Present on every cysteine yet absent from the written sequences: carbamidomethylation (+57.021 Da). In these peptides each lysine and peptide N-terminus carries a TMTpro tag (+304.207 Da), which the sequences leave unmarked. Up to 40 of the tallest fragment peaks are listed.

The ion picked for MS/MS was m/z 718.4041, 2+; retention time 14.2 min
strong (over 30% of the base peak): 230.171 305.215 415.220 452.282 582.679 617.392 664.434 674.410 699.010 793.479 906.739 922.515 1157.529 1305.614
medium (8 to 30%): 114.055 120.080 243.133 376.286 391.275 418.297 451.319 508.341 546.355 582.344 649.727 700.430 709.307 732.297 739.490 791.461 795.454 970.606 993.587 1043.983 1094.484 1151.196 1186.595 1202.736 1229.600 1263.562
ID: FVIEEVPGEL [0.99]
Mods: only the fixed ones
Chemical formula: C61[13C]7H107N11[15N]2O20
Calculated mass: 1434.7931 Da
Backbone bonds with an ion: 5 of 9
Precursor neutral mass: 1434.794 Da
Labelled peaks: 120.080 -> imm F; 243.133 -> y2-18; 305.215 -> cleaved tag; 415.220 -> y4; 452.282 -> b1; 664.434 -> b3; 793.479 -> b4; 922.515 -> b5

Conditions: Sample origin: Homo sapiens. Experimental condition: run type: fraction series; material: spinal cord tissue; extract: high-pH reversed-phase peptide fraction; fraction: 60. The peptides result from digestion with trypsin. Spectra from Orbitrap Astral, fragmentation method HCD.